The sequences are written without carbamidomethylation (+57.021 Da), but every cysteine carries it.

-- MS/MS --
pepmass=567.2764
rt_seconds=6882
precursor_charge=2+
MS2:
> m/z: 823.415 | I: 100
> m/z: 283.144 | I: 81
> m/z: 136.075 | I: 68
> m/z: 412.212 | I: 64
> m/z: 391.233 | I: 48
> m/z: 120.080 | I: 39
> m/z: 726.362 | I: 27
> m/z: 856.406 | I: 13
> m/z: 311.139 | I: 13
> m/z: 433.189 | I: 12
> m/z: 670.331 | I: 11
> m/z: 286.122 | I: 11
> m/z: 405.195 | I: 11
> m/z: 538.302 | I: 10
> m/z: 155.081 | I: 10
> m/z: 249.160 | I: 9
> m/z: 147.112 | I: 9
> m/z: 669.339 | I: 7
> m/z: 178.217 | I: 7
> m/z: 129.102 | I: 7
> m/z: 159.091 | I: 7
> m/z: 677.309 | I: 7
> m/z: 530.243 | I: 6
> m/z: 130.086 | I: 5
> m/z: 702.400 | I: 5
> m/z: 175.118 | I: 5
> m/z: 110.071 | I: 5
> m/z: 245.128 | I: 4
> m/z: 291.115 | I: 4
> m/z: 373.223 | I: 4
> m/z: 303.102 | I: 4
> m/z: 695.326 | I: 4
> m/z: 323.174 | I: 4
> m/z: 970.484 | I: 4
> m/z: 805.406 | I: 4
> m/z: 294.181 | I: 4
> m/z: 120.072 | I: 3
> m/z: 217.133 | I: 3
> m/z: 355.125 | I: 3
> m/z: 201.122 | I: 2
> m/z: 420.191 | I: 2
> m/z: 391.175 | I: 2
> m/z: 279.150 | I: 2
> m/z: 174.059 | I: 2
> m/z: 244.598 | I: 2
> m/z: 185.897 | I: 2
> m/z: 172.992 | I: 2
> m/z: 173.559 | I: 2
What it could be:
1. YFPGMFPFK (confidence 99%)
Modifications: none | Molecular formula: C59H76N10O11S | Calculated mass: 1132.5416 Da | Precursor error: -2.9 ppm | Intensity explained: 82% | Protein's organism: Homo sapiens | Neutral mass: 1132.538 Da | Residues the ladder does not order: none
Peak identities: 823.415 -> y7; 283.144 -> a2; 136.075 -> immonium Y; 412.212 -> y7 2+; 391.233 -> y3; 120.080 -> immonium F; 726.362 -> y6; 311.139 -> b2; 433.189 -> int FPGM; 286.122 -> int PGM; 538.302 -> y4; 155.081 -> int PG; 147.112 -> y1; 669.339 -> y5; 129.102 -> y1-H2O; 677.309 -> int PGMFPF; 530.243 -> int PGMFP; 130.086 -> y1-NH3; 245.128 -> int FP; 373.223 -> y3-H2O; 970.484 -> y8; 294.181 -> y2; 217.133 -> int FP-CO

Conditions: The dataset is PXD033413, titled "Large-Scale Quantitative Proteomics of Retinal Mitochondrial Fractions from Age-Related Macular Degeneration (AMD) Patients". The sample originates from Homo sapiens. The sample: material: retinal pigment epithelium, organelle-enriched fraction; clinical group: no AMD (Minnesota Grading System stage 1). The digesting enzyme was trypsin. Tandem mass spectra were obtained on Orbitrap Fusion Lumos.